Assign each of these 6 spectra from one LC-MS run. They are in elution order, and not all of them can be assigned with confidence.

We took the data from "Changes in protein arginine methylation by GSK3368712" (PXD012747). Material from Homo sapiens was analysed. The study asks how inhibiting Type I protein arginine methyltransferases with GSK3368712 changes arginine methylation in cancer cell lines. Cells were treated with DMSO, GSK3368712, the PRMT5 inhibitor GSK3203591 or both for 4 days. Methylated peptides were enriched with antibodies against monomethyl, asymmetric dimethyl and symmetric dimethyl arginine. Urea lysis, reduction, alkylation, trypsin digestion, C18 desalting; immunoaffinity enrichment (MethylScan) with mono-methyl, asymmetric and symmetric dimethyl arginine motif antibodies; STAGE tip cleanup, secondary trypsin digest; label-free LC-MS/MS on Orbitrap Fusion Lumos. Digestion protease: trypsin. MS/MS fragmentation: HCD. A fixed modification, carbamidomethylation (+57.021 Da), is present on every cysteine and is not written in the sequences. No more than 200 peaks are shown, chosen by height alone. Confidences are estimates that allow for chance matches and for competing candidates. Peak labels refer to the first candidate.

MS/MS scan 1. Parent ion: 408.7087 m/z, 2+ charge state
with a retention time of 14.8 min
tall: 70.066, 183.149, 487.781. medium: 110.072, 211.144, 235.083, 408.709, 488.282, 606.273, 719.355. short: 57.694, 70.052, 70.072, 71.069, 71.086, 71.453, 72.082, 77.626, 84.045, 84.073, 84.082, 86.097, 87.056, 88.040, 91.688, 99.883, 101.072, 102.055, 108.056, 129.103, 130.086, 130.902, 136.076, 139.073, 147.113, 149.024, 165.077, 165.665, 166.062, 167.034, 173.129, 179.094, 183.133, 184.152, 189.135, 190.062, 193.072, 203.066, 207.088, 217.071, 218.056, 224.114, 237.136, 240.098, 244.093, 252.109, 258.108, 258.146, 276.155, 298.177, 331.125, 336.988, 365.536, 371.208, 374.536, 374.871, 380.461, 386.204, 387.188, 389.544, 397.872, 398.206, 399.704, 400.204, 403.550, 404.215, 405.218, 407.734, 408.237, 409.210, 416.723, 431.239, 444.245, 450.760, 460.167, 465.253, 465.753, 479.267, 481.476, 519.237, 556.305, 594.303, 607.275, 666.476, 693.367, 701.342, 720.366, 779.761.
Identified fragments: 70.066 = P immonium | 71.069 = P immonium+i | 84.045 = E-H2O immonium | 84.082 = K-NH3 immonium | 86.097 = L/I immonium | 88.040 = D immonium | 101.072 = Q immonium | 102.055 = E immonium | 129.103 = y1-H2O | 130.086 = y1-NH3 | 147.113 = y1 | 183.149 = a2 | 184.152 = a2+i | 203.066 = int. SD | 211.144 = b2 | 240.098 = int. QE-H2O | 244.093 = int. DQ | 258.108 = int. QE | 258.146 = y2-H2O | 276.155 = y2 | 298.177 = b3 | 331.125 = int. SDQ | 386.204 = y3-H2O | 387.188 = y3-NH3 | 399.704 = precursor-H2O(2+) | 400.204 = precursor-H2O(2+)+i | 404.215 = y3 | 408.709 = precursor(2+) | 409.210 = precursor(2+)+i | 460.167 = int. SDQE | 519.237 = y4 | 606.273 = y5 | 607.275 = y5+i | 701.342 = y6-H2O | 719.355 = y6
Likeliest peptide: PLSDQEK [99%]
Error: +0.4 ppm
Intensity explained: 59%
Precursor neutral mass: 815.403 Da

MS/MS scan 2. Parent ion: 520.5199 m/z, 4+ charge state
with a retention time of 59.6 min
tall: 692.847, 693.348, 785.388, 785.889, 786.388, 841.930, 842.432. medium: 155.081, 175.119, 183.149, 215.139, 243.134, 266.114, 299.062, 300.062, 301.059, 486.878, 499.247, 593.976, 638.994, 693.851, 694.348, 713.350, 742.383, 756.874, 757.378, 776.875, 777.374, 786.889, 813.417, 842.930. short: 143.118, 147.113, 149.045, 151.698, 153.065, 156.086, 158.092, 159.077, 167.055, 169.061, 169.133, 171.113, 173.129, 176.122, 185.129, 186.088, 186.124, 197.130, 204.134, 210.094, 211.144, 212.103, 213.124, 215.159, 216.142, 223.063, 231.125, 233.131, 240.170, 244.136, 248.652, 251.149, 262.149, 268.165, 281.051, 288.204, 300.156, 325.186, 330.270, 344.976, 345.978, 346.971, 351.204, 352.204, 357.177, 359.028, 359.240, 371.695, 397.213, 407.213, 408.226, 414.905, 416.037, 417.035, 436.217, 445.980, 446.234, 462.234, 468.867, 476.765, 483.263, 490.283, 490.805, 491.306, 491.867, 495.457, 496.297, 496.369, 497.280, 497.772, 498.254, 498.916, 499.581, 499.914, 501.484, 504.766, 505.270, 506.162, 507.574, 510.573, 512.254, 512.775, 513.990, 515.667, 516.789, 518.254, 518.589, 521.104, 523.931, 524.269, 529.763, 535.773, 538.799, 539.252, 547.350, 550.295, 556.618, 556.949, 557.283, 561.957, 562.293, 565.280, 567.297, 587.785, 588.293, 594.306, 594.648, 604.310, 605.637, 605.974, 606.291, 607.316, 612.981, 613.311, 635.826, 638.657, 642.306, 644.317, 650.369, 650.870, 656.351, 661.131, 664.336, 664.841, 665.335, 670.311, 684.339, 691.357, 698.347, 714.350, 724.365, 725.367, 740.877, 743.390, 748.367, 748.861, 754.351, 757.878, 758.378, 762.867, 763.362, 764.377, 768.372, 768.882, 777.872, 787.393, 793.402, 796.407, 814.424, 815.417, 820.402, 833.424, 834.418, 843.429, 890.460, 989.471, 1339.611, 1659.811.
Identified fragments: 143.118 = int. LG-CO | 155.081 = int. GP | 156.086 = int. GP+i | 158.092 = y1-NH3 | 171.113 = int. LG | 175.119 = y1 | 176.122 = y1+i | 183.149 = int. PL-CO | 185.129 = int. AL | 186.088 = int. GQ | 211.144 = int. PL | 212.103 = int. GGP | 215.139 = a2 | 216.142 = a2+i | 243.134 = b2 | 244.136 = b2+i | 248.652 = y4(2+) | 268.165 = int. GPL | 288.204 = y2 | 300.156 = b3 | 325.186 = int. GPLG | 357.177 = y6(2+) | 359.240 = y3 | 397.213 = b4 | 462.234 = y12(3+) | 496.297 = y4 | 523.931 = y14(3+) | 524.269 = y14(3+)+i | 593.976 = y16(3+) | 594.306 = y16(3+)+i | 612.981 = y17(3+) | 613.311 = y17(3+)+i | 635.826 = y10(2+) | 664.336 = y11(2+) | 664.841 = y11(2+)+i | 684.339 = y12-NH3(2+) | 692.847 = y12(2+) | 693.348 = y12(2+)+i | 693.851 = y12(2+)+2i | 694.348 = y12(2+)+3i | 713.350 = y6 | 714.350 = y6+i | 748.367 = y13-NH3(2+) | 756.874 = y13(2+) | 757.378 = y13(2+)+i | 757.878 = y13(2+)+2i | 758.378 = y13(2+)+3i | 776.875 = y14-NH3(2+) | 777.374 = y14-NH3(2+)+i | 777.872 = y14-NH3(2+)+2i | 785.388 = y14(2+) | 785.889 = y14(2+)+i | 786.388 = y14(2+)+2i | 786.889 = y14(2+)+3i | 833.424 = y15-NH3(2+) | 841.930 = y15(2+) | 842.432 = y15(2+)+i | 842.930 = y15(2+)+2i | 843.429 = y15(2+)+3i | 890.460 = y16(2+) | 989.471 = y8
Likeliest peptide: IEGPLGQGGPR[Dimethyl]FEGCHALR [85%]
Error: +1.2 ppm
Intensity explained: 66%
Precursor neutral mass: 2078.050 Da

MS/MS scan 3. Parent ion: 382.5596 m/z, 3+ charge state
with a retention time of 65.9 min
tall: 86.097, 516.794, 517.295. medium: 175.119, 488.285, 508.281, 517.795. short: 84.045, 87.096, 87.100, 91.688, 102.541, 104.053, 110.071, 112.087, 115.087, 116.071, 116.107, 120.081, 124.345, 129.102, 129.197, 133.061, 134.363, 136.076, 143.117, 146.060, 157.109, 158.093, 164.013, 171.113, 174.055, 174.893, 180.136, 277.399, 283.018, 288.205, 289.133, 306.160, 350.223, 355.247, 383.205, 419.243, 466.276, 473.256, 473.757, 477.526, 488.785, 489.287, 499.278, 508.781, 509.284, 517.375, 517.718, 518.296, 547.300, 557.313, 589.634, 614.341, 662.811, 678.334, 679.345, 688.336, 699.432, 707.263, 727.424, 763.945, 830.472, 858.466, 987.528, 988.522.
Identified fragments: 84.045 = Q-NH3 immonium | 86.097 = L/I immonium | 87.100 = L/I immonium+i | 104.053 = M immonium | 112.087 = R-NH3 immonium | 143.117 = a2 | 157.109 = y1-H2O | 158.093 = y1-NH3 | 171.113 = b2 | 175.119 = y1 | 289.133 = y2-NH3 | 306.160 = y2 | 355.247 = int. GLR[Dimethyl] | 419.243 = y3 | 488.285 = y7(2+) | 488.785 = y7(2+)+i | 489.287 = y7(2+)+2i | 508.281 = y8-NH3(2+) | 508.781 = y8-NH3(2+)+i | 509.284 = y8-NH3(2+)+2i | 516.794 = y8(2+) | 517.295 = y8(2+)+i | 517.795 = y8(2+)+2i | 518.296 = y8(2+)+3i | 547.300 = y4 | 678.334 = y5 | 699.432 = a6 | 727.424 = b6
Likeliest peptide: IGLR[Dimethyl]MQLMR [85%]
Error: -0.3 ppm
Intensity explained: 86%
Precursor neutral mass: 1144.657 Da

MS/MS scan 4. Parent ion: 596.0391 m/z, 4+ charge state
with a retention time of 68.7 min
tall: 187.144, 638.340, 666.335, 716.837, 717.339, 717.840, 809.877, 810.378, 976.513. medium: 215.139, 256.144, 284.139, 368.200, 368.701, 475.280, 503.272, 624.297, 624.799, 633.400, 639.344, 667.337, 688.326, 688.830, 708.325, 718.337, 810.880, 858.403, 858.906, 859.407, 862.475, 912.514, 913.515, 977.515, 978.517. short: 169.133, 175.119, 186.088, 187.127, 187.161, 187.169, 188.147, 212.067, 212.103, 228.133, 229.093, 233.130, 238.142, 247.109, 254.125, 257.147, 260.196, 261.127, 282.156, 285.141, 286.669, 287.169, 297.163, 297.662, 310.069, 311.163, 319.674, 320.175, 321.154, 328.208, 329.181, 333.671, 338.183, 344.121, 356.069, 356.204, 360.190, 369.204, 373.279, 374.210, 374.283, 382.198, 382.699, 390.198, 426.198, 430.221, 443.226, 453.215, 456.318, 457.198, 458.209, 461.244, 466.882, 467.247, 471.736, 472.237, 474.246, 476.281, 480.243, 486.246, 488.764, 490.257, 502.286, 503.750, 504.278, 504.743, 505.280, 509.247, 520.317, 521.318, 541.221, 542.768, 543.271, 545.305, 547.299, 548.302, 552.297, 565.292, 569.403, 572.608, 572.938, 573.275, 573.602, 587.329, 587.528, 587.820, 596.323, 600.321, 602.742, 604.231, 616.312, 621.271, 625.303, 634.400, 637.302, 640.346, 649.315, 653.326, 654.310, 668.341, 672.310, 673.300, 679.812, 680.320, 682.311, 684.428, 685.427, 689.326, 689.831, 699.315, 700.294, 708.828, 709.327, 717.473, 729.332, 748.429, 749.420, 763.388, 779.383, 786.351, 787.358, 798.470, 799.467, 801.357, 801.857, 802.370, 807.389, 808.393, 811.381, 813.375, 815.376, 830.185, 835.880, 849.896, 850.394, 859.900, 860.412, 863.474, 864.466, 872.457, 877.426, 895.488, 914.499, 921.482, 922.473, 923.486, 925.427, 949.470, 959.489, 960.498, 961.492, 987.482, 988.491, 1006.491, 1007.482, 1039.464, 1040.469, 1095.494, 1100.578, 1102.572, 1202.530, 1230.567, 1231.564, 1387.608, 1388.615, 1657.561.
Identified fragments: 175.119 = y1 | 186.088 = int. GQ | 256.144 = int. PW-CO | 257.147 = int. PW-CO+i | 282.156 = b2-NH3 | 284.139 = int. PW | 285.141 = int. PW+i | 321.154 = y2-NH3 | 328.208 = a3 | 333.671 = b5(2+) | 338.183 = y2 | 356.204 = b3 | 382.198 = b6(2+) | 382.699 = b6(2+)+i | 475.280 = a4 | 476.281 = a4+i | 486.246 = b4-NH3 | 503.272 = b4 | 503.750 = b8(2+) | 504.278 = b4+i | 505.280 = b4+2i | 509.247 = y4 | 542.768 = y9(2+) | 543.271 = y9(2+)+i | 552.297 = int. R[Dimethyl]GFY | 572.608 = y14(3+) | 572.938 = y14(3+)+i | 573.275 = y14(3+)+2i | 624.297 = y10(2+) | 624.799 = y10(2+)+i | 625.303 = y10(2+)+2i | 638.340 = a5 | 639.344 = a5+i | 640.346 = a5+2i | 649.315 = b10(2+) | 666.335 = b5 | 667.337 = b5+i | 668.341 = b5+2i | 672.310 = y5 | 679.812 = y11-NH3(2+) | 680.320 = y11-NH3(2+)+i | 688.326 = y11(2+) | 688.830 = y11(2+)+i | 689.326 = y11(2+)+2i | 689.831 = y11(2+)+3i | 708.325 = y12-NH3(2+) | 708.828 = y12-NH3(2+)+i | 709.327 = y12-NH3(2+)+2i | 716.837 = y12(2+) | 717.339 = y12(2+)+i | 717.840 = y12(2+)+2i | 718.337 = y12(2+)+3i | 729.332 = y6 | 763.388 = b6 | 786.351 = y7 | 787.358 = y7+i | 801.357 = y13-NH3(2+) | 801.857 = y13-NH3(2+)+i | 809.877 = y13(2+) | 810.378 = y13(2+)+i | 810.880 = y13(2+)+2i | 811.381 = y13(2+)+3i | 849.896 = y14-NH3(2+) | 850.394 = y14-NH3(2+)+i | 858.403 = y14(2+) | 858.906 = y14(2+)+i | 859.407 = y14(2+)+2i | 949.470 = b7 | 1006.491 = b8 | 1095.494 = b18-NH3(2+) | 1230.567 = y10-NH3 | 1231.564 = y10-NH3+i
Likeliest peptide: NR[Dimethyl]GFYPWGQYNR[Dimethyl]GGYGNYR [85%]
Error: +1.0 ppm
Intensity explained: 63%
Precursor neutral mass: 2380.127 Da

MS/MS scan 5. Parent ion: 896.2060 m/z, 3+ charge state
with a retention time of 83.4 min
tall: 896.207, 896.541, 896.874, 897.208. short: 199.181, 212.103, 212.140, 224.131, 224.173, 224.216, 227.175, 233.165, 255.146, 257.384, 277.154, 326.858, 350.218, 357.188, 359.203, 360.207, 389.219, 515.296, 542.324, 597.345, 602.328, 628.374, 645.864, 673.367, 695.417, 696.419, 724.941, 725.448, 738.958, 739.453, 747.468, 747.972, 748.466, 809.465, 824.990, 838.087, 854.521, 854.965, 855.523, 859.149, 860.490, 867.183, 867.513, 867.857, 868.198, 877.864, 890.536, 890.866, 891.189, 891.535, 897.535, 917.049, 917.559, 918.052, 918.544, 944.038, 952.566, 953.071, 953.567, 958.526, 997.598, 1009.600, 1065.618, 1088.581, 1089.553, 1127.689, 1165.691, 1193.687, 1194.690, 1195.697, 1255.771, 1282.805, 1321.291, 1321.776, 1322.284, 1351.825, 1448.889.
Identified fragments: 233.165 = a2 | 255.146 = y2-NH3 | 389.219 = b3 | 597.345 = b10(2+) | 645.864 = b11(2+) | 695.417 = y7 | 696.419 = y7+i | 738.958 = y14-NH3(2+) | 739.453 = y14-NH3(2+)+i | 747.468 = y14(2+) | 747.972 = y14(2+)+i | 854.521 = b7 | 855.523 = b7+i | 890.536 = precursor-NH3(3+) | 890.866 = precursor-NH3(3+)+i | 896.207 = precursor(3+) | 896.541 = precursor(3+)+i | 896.874 = precursor(3+)+2i | 897.208 = precursor(3+)+3i | 917.049 = y17(2+) | 944.038 = y18-NH3(2+) | 952.566 = y18(2+) | 953.071 = y18(2+)+i | 953.567 = y18(2+)+2i | 1065.618 = b9 | 1165.691 = a10 | 1193.687 = b10 | 1194.690 = b10+i | 1195.697 = b10+2i | 1282.805 = y12-NH3
Likeliest peptide: FLQPR[Dimethyl]LAPNQPPPPLIR[Dimethyl]PALAAPR [40%]
Precursor neutral mass: 2685.596 Da

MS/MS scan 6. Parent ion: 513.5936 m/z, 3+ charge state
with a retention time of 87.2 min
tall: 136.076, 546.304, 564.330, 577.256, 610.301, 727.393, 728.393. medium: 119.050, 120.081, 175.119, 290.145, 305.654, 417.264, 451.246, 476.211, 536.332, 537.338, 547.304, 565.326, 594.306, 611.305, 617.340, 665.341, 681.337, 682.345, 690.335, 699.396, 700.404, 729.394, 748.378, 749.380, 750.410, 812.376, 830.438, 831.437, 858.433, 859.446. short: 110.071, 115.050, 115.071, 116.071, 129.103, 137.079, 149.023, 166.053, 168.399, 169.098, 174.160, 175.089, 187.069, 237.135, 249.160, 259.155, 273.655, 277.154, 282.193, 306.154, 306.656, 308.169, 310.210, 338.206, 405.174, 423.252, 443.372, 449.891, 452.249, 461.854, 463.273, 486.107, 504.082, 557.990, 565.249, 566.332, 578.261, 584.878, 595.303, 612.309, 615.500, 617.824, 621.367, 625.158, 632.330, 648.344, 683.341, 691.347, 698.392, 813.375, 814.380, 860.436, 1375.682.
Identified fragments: 120.081 = F immonium | 136.076 = Y immonium | 137.079 = Y immonium+i | 166.053 = y1 | 169.098 = int. AP | 249.160 = int. LY-CO | 273.655 = y4-CH4SO(2+) | 277.154 = int. LY | 282.193 = int. PR[Dimethyl] | 305.654 = y4(2+) | 306.154 = y4(2+)+i | 423.252 = a3 | 451.246 = b3 | 452.249 = b3+i | 536.332 = a4 | 537.338 = a4+i | 546.304 = y4-CH4SO | 547.304 = y4-CH4SO+i | 564.330 = b4 | 610.301 = y4 | 611.305 = y4+i | 612.309 = y4+2i | 617.340 = y5-CH4SO | 681.337 = y5 | 682.345 = y5+i | 699.396 = a5 | 700.404 = a5+i | 727.393 = b5 | 728.393 = b5+i | 729.394 = b5+2i | 748.378 = y6-CH4SO | 749.380 = y6-CH4SO+i | 812.376 = y6 | 813.375 = y6+i | 814.380 = y6+2i | 830.438 = a6 | 831.437 = a6+i | 858.433 = b6
Likeliest peptide: RFFLYMAPR[Dimethyl]YM[Oxidation] [85%]
Error: +1.0 ppm
Intensity explained: 72%
Precursor neutral mass: 1537.759 Da